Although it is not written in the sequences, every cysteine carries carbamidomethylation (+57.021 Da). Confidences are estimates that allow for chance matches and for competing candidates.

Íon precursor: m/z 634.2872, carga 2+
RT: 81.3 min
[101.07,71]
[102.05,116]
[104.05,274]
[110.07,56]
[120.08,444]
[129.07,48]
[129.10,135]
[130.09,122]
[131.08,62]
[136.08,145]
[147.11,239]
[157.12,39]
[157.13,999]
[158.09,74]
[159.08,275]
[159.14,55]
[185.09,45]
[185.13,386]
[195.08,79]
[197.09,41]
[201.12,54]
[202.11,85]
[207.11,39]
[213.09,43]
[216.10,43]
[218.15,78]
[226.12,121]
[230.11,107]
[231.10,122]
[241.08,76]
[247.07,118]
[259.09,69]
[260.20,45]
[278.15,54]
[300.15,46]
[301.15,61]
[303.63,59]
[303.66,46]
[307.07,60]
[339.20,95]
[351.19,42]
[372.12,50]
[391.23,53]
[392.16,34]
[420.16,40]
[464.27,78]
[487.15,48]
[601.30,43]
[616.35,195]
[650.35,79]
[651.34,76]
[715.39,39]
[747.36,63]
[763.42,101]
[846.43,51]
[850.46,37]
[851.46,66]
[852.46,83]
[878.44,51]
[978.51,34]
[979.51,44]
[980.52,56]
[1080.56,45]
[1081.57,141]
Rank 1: EEMDFPQLMK, probability 99%
Mods: none; Chemical formula: C55H86N12O18S2; Calculated mass: 1266.5624 Da; Bond coverage: 7 of 9; Taxon: Homo sapiens; Order not fixed by the main ion series: P6-Q7
Fragment assignments:
[101.07,71] [imm. Q]
[102.05,116] [a1]
[104.05,274] [imm. M]
[110.07,56] [n/a]
[120.08,444] [imm. F]
[129.07,48] [n/a]
[129.10,135] [y1-H2O]
[130.09,122] [y1-NH3]
[131.08,62] [n/a]
[136.08,145] [n/a]
[147.11,239] [y1]
[157.12,39] [n/a]
[157.13,999] [n/a]
[158.09,74] [n/a]
[159.08,275] [n/a]
[159.14,55] [n/a]
[185.09,45] [n/a]
[185.13,386] [n/a]
[195.08,79] [n/a]
[197.09,41] [n/a]
[201.12,54] [n/a]
[202.11,85] [n/a]
[207.11,39] [n/a]
[213.09,43] [n/a]
[216.10,43] [n/a]
[218.15,78] [n/a]
[226.12,121] [n/a]
[230.11,107] [n/a]
[231.10,122] [a2]
[241.08,76] [b2-H2O]
[247.07,118] [n/a]
[259.09,69] [b2]
[260.20,45] [n/a]
[278.15,54] [y2]
[300.15,46] [n/a]
[301.15,61] [n/a]
[303.63,59] [n/a]
[303.66,46] [n/a]
[307.07,60] [n/a]
[339.20,95] [internal PQL]
[351.19,42] [n/a]
[372.12,50] [b3-H2O]
[391.23,53] [y3]
[392.16,34] [n/a]
[420.16,40] [n/a]
[464.27,78] [n/a]
[487.15,48] [b4-H2O]
[601.30,43] [n/a]
[616.35,195] [y5]
[650.35,79] [n/a]
[651.34,76] [n/a]
[715.39,39] [n/a]
[747.36,63] [n/a]
[763.42,101] [y6]
[846.43,51] [n/a]
[850.46,37] [n/a]
[851.46,66] [n/a]
[852.46,83] [n/a]
[878.44,51] [y7]
[978.51,34] [n/a]
[979.51,44] [n/a]
[980.52,56] [n/a]
[1080.56,45] [n/a]
[1081.57,141] [n/a]

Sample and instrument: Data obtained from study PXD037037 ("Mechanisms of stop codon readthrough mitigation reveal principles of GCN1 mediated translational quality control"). Species listed for the study: Caenorhabditis elegans and Homo sapiens. The protease here was trypsin. Mass spectrometer Q Exactive HF, fragmentation HCD.